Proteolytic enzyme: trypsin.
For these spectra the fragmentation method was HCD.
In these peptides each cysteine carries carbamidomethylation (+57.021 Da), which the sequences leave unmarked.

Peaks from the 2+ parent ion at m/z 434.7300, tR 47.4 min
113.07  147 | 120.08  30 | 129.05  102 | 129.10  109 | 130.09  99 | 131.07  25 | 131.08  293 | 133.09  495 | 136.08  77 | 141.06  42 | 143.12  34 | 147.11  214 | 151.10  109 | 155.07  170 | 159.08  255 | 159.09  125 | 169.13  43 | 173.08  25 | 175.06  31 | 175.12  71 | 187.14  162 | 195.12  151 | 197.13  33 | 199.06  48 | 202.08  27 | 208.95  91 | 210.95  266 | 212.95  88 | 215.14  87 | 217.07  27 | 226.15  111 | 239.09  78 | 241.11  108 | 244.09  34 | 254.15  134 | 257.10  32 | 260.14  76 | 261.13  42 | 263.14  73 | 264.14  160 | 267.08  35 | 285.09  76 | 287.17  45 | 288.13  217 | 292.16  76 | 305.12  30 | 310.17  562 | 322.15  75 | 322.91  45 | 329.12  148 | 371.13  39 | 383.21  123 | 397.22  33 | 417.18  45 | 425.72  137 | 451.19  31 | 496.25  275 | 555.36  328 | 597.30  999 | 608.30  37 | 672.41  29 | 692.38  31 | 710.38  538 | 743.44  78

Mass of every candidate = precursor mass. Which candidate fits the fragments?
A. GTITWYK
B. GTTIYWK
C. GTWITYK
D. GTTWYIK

A

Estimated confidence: 0.99
What each peak is:
y1-H2O 129.10
y1-NH3 130.09
a2 131.08
imm(Y) 136.08
b2-H2O 141.06
y1 147.11
b2 159.08
imm(W) 159.09
int TI-CO 187.14
int TI-H2O 197.13
int TI 215.14
b3-H2O 254.15
int TW-CO 260.14
int TW 288.13
y2-H2O 292.16
y2 310.17
y6-H2O²⁺ 397.22
prec-H2O²⁺ 425.72
y3 496.25
y4 597.30
y5-H2O 692.38
y5 710.38